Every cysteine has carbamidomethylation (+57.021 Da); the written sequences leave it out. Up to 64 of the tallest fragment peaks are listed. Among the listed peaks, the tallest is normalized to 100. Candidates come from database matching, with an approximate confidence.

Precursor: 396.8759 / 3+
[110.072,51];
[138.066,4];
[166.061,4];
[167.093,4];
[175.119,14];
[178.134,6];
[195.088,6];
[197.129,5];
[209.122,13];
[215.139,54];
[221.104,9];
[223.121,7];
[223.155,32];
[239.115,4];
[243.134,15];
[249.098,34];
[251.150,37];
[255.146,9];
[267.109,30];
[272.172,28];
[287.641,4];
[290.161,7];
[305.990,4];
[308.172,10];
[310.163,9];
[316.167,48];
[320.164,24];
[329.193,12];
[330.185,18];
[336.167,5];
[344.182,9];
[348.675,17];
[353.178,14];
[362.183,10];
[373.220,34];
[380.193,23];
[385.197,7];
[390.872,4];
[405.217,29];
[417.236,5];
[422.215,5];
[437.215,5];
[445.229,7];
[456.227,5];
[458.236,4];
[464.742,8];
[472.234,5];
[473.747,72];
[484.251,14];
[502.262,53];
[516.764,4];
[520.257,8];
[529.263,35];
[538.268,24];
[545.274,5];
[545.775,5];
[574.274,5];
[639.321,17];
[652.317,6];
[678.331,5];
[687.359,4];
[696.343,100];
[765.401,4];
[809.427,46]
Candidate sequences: {"LEHLGHETPR": 0.99}
Calculated monoisotopic mass: 1187.6047 Da; Mass error: +1.0 ppm; Backbone bonds with an ion: 9 of 9; Organism: Homo sapiens; Precursor neutral mass: 1187.606 Da
Annotation:
110.072  immonium H
167.093  internal-GH-CO
175.119  y1
195.088  internal-GH
215.139  a2
223.155  internal-HL-CO
239.115  internal-EH-CO
243.134  b2
249.098  internal-EH-H2O
251.150  internal-HL
255.146  y2-NH3
267.109  internal-EH
272.172  y2
308.172  internal-HLG
316.167  y8(3+)
320.164  y5(2+)
344.182  b6(2+)
348.675  y6(2+)
362.183  b3-H2O
373.220  y3
380.193  b3
390.872  precursor-H2O(3+)
405.217  y7(2+)
437.215  internal-EHLG
445.229  internal-HLGH
464.742  y8-H2O(2+)
473.747  y8(2+)
484.251  y4-H2O
502.262  y4
529.263  y9-H2O(2+)
538.268  y9(2+)
639.321  y5
678.331  y6-H2O
687.359  b6
696.343  y6
809.427  y7

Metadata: Sample from Homo sapiens. Spectra were acquired by HCD fragmentation.